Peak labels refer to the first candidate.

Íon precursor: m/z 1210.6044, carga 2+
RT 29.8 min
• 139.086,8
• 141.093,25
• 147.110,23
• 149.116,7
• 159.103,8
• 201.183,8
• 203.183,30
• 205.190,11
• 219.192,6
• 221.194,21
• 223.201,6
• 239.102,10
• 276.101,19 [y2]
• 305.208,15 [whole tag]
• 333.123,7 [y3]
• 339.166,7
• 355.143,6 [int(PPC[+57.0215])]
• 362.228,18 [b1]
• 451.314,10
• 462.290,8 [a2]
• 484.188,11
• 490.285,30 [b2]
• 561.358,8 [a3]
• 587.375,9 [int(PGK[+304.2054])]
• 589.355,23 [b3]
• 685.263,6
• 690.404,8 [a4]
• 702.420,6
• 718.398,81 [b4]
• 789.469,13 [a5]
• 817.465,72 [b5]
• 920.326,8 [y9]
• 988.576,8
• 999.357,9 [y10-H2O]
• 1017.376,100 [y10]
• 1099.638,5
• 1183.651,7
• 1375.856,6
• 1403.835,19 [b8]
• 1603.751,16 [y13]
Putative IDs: {"[+304.2054]-GQVEVPGK[+304.2054]PPC[+57.0215]EGGSGPC[+57.0215]": 0.99}
Mods: an iTRAQ 8-plex tag on the N-terminus, an iTRAQ 8-plex tag on K8, carbamidomethylation on C11 and carbamidomethylation on C18
Calculated monoisotopic mass: 2419.2085 Da
Precursor error: -5.9 ppm
Cleavages seen: 9 of 17
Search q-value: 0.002
From protein: Uncharacterized protein (C7M84_002121, A0A423TRU5)
Residues: 353-370
Protein's organism: Penaeus vannamei
Observed mass: 2419.194 Da
Residues whose order the peaks leave open: P6-K8, P10-S15, P17-C18

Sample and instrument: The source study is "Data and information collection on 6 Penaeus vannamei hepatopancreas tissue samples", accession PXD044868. Species sampled: Penaeus vannamei. Enzyme used for proteolysis: trypsin. Source instrument: Q Exactive HF.